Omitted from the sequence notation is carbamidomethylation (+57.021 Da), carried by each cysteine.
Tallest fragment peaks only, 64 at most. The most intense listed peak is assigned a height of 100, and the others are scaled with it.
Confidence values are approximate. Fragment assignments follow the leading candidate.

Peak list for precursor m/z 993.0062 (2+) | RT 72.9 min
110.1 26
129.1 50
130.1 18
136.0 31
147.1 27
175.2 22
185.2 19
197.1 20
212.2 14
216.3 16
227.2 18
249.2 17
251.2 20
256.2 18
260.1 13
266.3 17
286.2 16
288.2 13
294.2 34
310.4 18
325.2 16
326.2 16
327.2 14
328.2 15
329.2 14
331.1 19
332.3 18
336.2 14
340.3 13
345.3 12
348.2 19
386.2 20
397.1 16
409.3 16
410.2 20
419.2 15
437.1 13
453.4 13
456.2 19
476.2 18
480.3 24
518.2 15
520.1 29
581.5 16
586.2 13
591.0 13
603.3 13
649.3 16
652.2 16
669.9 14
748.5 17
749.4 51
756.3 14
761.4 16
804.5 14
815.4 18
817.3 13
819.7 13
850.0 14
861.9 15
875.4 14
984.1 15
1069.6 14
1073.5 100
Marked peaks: 147.1 y1, 294.2 y2, 480.3 y4, 652.2 y6, 749.4 y7, 1073.5 y10, 336.2 b3, 437.1 b4, 129.1 y1-H2O, 419.2 b4-H2O, 520.1 b5-H2O, 756.3 a7, 984.1 prec-H2O^2+, 136.0 immonium Y
Best candidate: GDYTTFVKPNIPATGEFK - firm, 99%
Modifications: none | Formula: C92H137N21O28 | Theoretical neutral mass: 1983.9942 Da | Matched intensity: 35% | Cleavages seen: 8 of 17 | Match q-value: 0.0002

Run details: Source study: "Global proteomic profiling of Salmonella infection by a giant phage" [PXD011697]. The sample analysed here came from Salmonella phage SPN3US. Conditions of this sample: material: cells; medium: M9CA medium with glucose. For digestion, trypsin was used. The instrument in this experiment was Orbitrap Fusion Lumos. Fragment m/z values are accurate only to about 0.5.